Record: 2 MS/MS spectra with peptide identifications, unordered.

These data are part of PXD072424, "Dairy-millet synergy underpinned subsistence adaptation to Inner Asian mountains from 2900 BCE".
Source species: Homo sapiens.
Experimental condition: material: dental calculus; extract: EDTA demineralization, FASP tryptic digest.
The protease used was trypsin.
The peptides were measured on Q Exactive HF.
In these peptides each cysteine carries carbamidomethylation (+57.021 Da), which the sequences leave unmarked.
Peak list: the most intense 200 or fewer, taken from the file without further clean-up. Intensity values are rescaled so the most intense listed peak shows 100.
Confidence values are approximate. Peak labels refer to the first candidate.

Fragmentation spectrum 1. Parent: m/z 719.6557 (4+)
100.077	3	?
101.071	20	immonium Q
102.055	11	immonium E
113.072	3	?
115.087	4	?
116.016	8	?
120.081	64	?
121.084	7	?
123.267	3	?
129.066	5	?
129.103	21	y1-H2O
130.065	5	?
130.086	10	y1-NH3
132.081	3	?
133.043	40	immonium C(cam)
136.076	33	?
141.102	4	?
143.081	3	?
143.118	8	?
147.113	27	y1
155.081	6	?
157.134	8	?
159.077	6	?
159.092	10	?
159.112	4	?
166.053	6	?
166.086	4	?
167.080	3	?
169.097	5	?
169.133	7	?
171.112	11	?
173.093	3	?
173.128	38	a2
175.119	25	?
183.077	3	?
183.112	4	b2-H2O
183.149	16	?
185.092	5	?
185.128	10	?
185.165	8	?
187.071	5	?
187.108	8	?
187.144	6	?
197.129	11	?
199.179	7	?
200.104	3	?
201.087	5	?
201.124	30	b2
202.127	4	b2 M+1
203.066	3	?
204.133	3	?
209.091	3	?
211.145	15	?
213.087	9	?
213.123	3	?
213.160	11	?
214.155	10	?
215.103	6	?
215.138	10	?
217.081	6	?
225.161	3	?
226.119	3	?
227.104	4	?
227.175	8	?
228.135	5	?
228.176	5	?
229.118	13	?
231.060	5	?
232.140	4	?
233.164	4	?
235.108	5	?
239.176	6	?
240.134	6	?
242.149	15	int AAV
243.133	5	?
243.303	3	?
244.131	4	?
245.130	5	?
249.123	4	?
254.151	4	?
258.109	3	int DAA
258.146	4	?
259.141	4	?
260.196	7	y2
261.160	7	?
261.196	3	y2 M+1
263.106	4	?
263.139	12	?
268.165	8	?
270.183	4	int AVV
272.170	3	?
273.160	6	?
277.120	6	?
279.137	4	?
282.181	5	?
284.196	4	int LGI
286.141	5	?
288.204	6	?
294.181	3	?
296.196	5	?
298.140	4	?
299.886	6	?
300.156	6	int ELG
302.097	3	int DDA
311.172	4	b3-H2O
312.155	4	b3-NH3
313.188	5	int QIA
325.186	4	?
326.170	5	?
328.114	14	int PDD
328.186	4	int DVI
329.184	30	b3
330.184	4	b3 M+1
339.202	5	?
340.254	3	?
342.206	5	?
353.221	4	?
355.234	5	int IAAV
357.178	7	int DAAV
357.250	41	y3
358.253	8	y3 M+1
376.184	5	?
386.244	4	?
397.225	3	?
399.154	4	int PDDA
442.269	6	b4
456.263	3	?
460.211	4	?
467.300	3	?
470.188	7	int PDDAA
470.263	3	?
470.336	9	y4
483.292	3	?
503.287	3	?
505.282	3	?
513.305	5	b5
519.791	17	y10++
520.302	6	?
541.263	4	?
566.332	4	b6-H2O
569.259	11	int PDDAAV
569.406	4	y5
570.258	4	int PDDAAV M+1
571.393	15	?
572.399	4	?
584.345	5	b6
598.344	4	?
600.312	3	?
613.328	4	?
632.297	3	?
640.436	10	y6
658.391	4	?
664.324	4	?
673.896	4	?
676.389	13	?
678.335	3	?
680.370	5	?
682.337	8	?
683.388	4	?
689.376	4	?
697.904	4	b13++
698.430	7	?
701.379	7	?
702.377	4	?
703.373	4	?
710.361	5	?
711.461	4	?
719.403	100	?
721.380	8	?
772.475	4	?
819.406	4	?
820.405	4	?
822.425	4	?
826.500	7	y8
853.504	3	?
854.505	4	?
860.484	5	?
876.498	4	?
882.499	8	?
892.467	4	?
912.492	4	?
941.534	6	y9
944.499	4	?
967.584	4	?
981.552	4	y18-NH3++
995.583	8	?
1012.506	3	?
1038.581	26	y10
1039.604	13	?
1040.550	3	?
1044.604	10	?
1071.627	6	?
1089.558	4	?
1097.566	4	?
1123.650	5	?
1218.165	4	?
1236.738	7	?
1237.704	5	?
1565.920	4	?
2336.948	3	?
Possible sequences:
* TVQIAAVVDVIRELGICPDDAAVIPIK [high, 99%]

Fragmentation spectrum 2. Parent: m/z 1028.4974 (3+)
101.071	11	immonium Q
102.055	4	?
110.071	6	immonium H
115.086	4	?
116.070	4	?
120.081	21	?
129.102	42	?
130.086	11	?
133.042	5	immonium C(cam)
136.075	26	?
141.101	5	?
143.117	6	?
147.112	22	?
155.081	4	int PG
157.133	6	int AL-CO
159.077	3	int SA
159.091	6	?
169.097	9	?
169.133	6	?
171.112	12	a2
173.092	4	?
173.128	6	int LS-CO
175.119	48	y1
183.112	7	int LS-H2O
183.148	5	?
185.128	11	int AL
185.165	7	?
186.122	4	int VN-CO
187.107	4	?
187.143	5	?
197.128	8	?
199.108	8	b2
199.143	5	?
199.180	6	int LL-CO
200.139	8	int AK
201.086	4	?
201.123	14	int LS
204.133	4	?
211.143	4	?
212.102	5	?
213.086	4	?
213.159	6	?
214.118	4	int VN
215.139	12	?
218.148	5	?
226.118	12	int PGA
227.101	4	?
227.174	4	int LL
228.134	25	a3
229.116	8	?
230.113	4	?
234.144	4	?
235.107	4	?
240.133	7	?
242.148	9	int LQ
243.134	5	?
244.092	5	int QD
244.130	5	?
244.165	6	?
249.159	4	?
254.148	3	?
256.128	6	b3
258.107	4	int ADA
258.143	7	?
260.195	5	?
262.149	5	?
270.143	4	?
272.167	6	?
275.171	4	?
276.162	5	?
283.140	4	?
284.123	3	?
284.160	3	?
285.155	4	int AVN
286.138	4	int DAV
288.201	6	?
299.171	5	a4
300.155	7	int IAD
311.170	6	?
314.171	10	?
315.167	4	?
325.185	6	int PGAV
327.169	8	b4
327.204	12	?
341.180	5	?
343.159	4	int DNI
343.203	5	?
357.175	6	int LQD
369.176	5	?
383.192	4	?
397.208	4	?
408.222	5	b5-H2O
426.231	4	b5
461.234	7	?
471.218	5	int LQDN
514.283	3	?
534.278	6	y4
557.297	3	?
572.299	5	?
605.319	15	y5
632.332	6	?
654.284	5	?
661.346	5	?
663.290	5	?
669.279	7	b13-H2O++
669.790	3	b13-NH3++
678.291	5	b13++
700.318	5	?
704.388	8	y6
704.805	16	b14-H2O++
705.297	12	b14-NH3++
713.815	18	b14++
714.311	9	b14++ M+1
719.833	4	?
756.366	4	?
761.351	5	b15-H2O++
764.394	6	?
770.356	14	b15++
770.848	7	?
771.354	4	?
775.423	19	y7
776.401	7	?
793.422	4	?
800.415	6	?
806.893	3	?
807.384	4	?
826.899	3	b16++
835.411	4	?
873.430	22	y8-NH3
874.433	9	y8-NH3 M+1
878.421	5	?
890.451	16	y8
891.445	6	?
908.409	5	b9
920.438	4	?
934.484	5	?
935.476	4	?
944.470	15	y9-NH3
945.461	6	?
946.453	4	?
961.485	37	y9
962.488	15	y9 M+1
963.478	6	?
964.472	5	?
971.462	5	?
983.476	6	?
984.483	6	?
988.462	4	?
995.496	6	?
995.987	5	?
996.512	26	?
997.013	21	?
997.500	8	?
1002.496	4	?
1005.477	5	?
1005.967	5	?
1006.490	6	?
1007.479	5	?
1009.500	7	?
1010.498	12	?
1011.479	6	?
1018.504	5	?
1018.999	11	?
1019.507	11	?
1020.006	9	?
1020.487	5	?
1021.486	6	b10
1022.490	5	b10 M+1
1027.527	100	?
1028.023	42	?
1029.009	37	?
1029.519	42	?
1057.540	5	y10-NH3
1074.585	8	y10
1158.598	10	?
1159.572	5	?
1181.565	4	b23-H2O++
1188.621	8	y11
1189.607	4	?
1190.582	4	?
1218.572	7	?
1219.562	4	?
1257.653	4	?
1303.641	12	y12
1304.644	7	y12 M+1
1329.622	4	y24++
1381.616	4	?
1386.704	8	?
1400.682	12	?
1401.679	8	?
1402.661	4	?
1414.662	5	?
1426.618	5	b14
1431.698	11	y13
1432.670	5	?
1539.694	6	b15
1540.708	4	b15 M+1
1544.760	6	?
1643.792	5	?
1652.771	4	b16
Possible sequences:
* TPGAVNACHLSCSALLQDNIADAVACAKR [high, 99%]